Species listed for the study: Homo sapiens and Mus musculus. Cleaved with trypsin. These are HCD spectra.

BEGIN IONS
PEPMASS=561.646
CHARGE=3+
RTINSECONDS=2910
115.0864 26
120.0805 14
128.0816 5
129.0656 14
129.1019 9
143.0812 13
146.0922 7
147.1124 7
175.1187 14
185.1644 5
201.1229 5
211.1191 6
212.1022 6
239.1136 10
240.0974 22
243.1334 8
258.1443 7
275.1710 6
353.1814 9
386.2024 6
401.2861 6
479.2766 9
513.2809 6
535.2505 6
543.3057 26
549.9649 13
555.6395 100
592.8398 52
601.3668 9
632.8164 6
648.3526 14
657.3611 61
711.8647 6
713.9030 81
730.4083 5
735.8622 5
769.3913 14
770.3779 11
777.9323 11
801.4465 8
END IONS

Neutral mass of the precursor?
Neutral mass: 1681.916 Da; formula: (m/z − 1.00728) × 3.

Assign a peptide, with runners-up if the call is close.
QQLEVQRAEAELLR
Confidence: 0.99

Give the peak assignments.
- y1, 175.1187
- b2-H2O, 239.1136
- b2-NH3, 240.0974
- int(LE), 243.1334
- b3-NH3, 353.1814
- y3, 401.2861
- y8²⁺, 479.2766
- int(EVQR), 513.2809
- y9²⁺, 543.3057
- parent-H2O³⁺, 555.6395
- y10²⁺, 592.8398
- y5, 601.3668
- b11-H2O²⁺, 632.8164
- y11-H2O²⁺, 648.3526
- y11²⁺, 657.3611
- y12²⁺, 713.9030
- y6, 730.4083
- y13²⁺, 777.9323
- y7, 801.4465

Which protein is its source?
Homer protein homolog 3 (Homer3, Q99JP6, Mus musculus), residues 215 to 228.

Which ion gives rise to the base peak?
It is parent-H2O³⁺ at m/z 555.6395: the whole peptide after loss of water.

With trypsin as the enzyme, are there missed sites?
missed=1; after R7.